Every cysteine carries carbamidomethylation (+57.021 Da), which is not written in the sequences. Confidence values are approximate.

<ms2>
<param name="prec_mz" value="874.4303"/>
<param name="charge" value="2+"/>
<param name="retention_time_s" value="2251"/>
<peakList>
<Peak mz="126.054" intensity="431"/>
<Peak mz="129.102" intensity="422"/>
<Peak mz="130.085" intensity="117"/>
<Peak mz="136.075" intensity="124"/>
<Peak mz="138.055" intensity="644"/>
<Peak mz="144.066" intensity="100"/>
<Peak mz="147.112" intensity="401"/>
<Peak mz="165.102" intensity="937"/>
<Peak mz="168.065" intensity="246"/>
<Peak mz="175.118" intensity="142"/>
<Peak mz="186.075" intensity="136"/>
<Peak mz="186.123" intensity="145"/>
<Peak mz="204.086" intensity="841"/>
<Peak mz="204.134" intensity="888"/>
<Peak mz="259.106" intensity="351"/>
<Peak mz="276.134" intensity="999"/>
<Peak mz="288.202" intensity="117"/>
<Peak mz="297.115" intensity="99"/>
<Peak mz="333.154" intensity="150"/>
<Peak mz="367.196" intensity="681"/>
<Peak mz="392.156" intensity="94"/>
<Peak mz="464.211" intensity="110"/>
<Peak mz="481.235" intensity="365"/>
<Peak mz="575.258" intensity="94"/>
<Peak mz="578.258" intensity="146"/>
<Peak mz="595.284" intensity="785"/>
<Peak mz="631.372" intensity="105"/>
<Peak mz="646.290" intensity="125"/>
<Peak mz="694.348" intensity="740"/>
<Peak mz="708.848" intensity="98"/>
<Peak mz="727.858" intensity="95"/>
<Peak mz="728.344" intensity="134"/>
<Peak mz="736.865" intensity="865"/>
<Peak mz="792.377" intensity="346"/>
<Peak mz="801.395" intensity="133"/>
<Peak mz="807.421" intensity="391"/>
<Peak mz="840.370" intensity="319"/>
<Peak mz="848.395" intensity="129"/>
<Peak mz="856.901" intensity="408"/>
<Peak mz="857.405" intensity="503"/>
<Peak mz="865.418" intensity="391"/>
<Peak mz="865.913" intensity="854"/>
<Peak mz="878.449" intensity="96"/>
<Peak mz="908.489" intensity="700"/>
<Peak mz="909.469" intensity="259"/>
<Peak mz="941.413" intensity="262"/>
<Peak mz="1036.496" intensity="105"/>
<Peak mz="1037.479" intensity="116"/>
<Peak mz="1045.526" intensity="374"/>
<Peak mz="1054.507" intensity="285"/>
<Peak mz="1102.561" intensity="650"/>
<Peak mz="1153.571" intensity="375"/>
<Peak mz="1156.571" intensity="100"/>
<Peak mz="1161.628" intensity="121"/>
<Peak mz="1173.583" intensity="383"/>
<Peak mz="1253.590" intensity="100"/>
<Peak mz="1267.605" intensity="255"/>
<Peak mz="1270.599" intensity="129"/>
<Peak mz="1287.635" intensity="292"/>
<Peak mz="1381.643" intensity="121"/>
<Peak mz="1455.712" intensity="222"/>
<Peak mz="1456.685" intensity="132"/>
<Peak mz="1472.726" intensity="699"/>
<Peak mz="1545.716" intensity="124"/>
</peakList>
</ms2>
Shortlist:
- FQGGANAGHTIVNNYGK: 0.99
Calculated mass: 1746.8438 Da
Precursor mass error: +1.3 ppm
Bonds covered: 14 of 16
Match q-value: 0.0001
Precursor neutral mass: 1746.846 Da
Explained peaks:
147.112: y1
204.134: y2
367.196: y3
481.235: y4
595.284: y5
694.348: y6
807.421: y7
908.489: y8
1045.526: y9
1102.561: y10
1173.583: y11
1287.635: y12
1472.726: y15
736.865: y15++
276.134: b2
333.154: b3
575.258: b6
646.290: b7
840.370: b9
941.413: b10
1054.507: b11
1153.571: b12
1267.605: b13
1381.643: b14
129.102: y1-H2O
130.085: y1-NH3
186.123: y2-H2O
464.211: y4-NH3
578.258: y5-NH3
1156.571: y11-NH3
1270.599: y12-NH3
1455.712: y15-NH3
727.858: y15-H2O++
728.344: y15-NH3++
259.106: b2-NH3
1036.496: b11-H2O
1037.479: b11-NH3
792.377: b16-H2O++
865.418: p-H2O++
865.913: p-NH3++
392.156: internal NNY
136.075: imm Y

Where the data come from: Digestion of the proteins employed trypsin.